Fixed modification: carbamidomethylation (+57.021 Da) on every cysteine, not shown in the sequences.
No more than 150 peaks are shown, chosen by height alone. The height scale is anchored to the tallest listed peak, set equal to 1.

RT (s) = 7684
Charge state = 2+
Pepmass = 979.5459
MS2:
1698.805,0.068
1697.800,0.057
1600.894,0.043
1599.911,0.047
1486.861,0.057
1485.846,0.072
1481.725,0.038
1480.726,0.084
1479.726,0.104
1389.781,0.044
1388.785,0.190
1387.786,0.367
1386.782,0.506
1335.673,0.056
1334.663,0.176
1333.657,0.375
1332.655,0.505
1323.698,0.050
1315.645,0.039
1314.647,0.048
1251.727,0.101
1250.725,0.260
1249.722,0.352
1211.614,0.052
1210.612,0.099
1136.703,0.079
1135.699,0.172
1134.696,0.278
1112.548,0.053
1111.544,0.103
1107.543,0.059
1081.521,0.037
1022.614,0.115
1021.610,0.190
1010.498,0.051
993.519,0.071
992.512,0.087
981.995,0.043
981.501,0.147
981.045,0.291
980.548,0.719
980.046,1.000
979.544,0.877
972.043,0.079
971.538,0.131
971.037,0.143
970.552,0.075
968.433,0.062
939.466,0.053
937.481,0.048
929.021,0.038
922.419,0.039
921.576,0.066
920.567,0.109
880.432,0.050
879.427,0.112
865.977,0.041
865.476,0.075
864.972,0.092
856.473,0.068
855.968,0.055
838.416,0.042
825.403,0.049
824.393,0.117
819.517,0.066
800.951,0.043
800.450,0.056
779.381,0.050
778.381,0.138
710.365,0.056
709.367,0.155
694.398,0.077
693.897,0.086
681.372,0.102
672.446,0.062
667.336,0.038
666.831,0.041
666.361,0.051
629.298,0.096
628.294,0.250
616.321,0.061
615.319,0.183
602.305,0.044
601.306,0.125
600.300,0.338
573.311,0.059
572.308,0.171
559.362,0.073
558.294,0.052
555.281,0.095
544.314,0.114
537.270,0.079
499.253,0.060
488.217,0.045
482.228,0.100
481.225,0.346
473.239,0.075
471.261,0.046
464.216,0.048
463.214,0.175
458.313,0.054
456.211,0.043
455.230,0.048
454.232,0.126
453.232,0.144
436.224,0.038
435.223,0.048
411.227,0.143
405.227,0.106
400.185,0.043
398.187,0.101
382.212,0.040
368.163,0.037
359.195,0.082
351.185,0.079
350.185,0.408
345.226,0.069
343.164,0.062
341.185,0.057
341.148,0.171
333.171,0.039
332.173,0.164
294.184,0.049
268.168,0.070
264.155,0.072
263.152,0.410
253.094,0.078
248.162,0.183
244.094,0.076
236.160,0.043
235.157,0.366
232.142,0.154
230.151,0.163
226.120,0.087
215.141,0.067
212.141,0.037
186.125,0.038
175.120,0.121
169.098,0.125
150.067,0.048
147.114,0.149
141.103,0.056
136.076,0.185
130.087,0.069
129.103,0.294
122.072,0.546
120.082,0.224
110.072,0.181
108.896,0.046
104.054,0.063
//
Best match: TKENVHDLTTFLTLIGR - confident, 99%
Modified residues: none
Formula: C87H144N24O27
Precursor mass error: +7.1 ppm
Share of listed intensity explained: 48%
Cleavages seen: 16 of 16
From protein: Small ribosomal subunit protein mS41 (FYV4, Q5A8X7)
Location: 53-69
Organism: Candida albicans
Residues whose order the peaks leave open: none
Annotation: 110.072 [Imm-H], 120.082 [Imm-F], 175.120 [y1], 212.141 [b2-H2O], 230.151 [b2], 232.142 [y2], 341.185 [b3-H2O], 343.164 [internal-ENV], 345.226 [y3], 359.195 [b3], 456.211 [b4-NH3], 458.313 [y4], 471.261 [internal-KENV], 473.239 [b4], 544.314 [a5], 555.281 [b5-NH3], 559.362 [y5], 572.308 [b5], 573.311 [b5 iso1], 672.446 [y6], 681.372 [a6], 693.897 [y12++], 694.398 [y12++ iso1], 709.367 [b6], 710.365 [b6 iso1], 800.450 [y14++], 800.951 [y14++ iso1], 819.517 [y7], 824.393 [b7], 825.403 [b7 iso1], 855.968 [y15-H2O++], 856.473 [y15-H2O++ iso1], 864.972 [y15++], 865.476 [y15++ iso1], 865.977 [y15++ iso2], 920.567 [y8], 921.576 [y8 iso1], 929.021 [y16++], 937.481 [b8], 971.037 [precursor-NH3++], 971.538 [precursor-NH3++ iso1], 972.043 [precursor-NH3++ iso2], 979.544 [precursor++], 980.046 [precursor++ iso1], 980.548 [precursor++ iso2], 981.045 [precursor++ iso3], 1021.610 [y9], 1022.614 [y9 iso1], 1134.696 [y10], 1135.699 [y10 iso1], 1136.703 [y10 iso2], 1249.722 [y11], 1250.725 [y11 iso1], 1251.727 [y11 iso2], 1386.782 [y12], 1387.786 [y12 iso1], 1388.785 [y12 iso2], 1389.781 [y12 iso3], 1485.846 [y13], 1486.861 [y13 iso1], 1599.911 [y14]

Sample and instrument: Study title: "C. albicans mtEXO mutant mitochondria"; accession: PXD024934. Sample species: Candida albicans. Conditions of this sample: material: isolated mitochondria; extract: FASP trypsin digest. Digest: trypsin. Mass spectrometer LTQ Orbitrap Elite, fragmentation HCD.